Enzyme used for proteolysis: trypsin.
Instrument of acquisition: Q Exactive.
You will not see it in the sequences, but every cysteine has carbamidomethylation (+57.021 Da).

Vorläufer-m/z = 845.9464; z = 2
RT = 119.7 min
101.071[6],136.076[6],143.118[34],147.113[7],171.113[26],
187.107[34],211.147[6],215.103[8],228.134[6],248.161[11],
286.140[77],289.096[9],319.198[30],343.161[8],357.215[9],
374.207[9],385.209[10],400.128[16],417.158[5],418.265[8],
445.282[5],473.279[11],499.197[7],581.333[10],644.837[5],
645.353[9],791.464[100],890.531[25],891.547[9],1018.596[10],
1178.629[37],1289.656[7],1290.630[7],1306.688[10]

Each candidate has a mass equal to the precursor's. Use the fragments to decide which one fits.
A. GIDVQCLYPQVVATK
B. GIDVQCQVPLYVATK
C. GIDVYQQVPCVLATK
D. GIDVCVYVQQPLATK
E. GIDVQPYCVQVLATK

The answer is B, GIDVQCQVPLYVATK. Matched b and y ions: 10 for A, 13 for B, 7 for C, 7 for D and 8 for E.

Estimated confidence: 0.99
Assigned peaks: immonium Q 101.071; immonium Y 136.076; a2 143.118; y1 147.113; b2 171.113; internal DV-CO 187.107; internal PL 211.147; internal DV 215.103; internal VQ 228.134; y2 248.161; b3 286.140; internal QC 289.096; y3 319.198; internal DVQ 343.161; a4 357.215; internal PLY 374.207; b4 385.209; internal QCQ 417.158; y4 418.265; internal VPLY 473.279; y5 581.333; y11-H2O++ 644.837; y7 791.464; y8 890.531; y9 1018.596; y10 1178.629; y11-NH3 1289.656; y11 1306.688